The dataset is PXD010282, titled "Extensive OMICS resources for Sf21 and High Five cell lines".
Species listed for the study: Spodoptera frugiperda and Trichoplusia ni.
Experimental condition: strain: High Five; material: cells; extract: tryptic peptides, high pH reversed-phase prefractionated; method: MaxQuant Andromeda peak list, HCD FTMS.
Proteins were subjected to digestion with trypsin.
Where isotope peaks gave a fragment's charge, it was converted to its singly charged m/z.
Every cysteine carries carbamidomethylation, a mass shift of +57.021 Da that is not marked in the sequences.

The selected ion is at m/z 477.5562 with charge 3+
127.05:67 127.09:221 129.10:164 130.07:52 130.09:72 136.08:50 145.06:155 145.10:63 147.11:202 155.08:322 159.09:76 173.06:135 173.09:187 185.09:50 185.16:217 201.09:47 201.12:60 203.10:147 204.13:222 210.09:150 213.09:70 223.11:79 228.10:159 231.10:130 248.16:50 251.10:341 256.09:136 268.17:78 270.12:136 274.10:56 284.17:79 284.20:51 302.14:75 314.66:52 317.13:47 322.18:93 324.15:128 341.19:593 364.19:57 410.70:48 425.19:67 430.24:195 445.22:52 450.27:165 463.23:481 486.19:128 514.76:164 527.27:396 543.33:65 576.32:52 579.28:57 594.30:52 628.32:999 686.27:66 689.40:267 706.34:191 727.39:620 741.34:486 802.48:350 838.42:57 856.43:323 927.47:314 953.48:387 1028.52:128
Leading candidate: DGTETAEVTWHGK (prob. 99%)
Modified residues: none | Formula: C61H91N17O23 | Theoretical neutral mass: 1429.6474 Da | Error: -0.4 ppm | Intensity explained: 58% | Backbone bonds with an ion: 11 of 12 | Measured neutral mass: 1429.647 Da | Order not shown by the fragments: D1-G2
Fragment annotation: 147.11 (y1); 204.13 (y2); 341.19 (y3); 527.27 (y4); 628.32 (y5); 314.66 (y5^2+); 727.39 (y6); 364.19 (y6^2+); 856.43 (y7); 927.47 (y8); 1028.52 (y9); 514.76 (y9^2+); 579.28 (y10^2+); 173.06 (b2); 274.10 (b3); 129.10 (y1-H2O); 130.09 (y1-NH3); 838.42 (y7-H2O); 256.09 (b3-H2O); 486.19 (b5-H2O); 686.27 (b7-H2O); 145.06 (a2); 145.10 (int. TA-CO); 155.08 (int. TA-H2O); 173.09 (int. TA); 201.09 (int. AE); 201.12 (int. VT); 203.10 (int. TE-CO); 213.09 (int. TE-H2O); 231.10 (int. TE); 302.14 (int. ETA); 324.15 (int. WH); 425.19 (int. TWH); 159.09 (W immonium)